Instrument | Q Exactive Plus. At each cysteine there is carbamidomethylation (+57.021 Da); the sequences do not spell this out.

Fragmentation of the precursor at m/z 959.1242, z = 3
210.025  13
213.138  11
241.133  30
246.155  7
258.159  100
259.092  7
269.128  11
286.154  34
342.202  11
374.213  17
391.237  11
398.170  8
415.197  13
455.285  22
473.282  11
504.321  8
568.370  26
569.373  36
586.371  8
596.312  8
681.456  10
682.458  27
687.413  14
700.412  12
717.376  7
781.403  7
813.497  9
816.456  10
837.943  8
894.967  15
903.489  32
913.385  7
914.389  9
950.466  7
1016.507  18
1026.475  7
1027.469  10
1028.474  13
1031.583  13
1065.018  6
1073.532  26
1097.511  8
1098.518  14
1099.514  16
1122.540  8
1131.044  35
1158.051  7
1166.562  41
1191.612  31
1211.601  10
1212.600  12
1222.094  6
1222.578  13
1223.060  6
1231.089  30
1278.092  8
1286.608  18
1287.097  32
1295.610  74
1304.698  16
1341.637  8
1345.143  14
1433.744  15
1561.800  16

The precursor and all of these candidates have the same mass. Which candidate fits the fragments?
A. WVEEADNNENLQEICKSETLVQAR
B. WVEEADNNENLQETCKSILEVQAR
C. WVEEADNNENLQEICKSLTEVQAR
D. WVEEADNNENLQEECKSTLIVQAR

Pick A, WVEEADNNENLQEICKSETLVQAR.

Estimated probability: 99%
Ion assignments: y2+ = 246.155; a2+ = 258.159; internal EE = 259.092; b2+ = 286.154; y3+ = 374.213; b3+ = 415.197; y4+ = 473.282; y5+ = 586.371; y10++ = 596.312; y6+ = 687.413; y12++ = 717.376; y13++ = 781.403; y7+ = 816.456; y14++ = 837.943; y15++ = 894.967; y8+ = 903.489; y17++ = 1016.507; y9+ = 1031.583; y18-NH3++ = 1065.018; y18++ = 1073.532; y19-NH3++ = 1122.540; y19++ = 1131.044; y20-NH3++ = 1158.051; y20++ = 1166.562; y10+ = 1191.612; y21-NH3++ = 1222.578; y21-NH3++ M+1 = 1223.060; y21++ = 1231.089; y22-H2O++ = 1286.608; y22-NH3++ = 1287.097; y22++ = 1295.610; y11+ = 1304.698; y23++ = 1345.143; y12+ = 1433.744; y13+ = 1561.800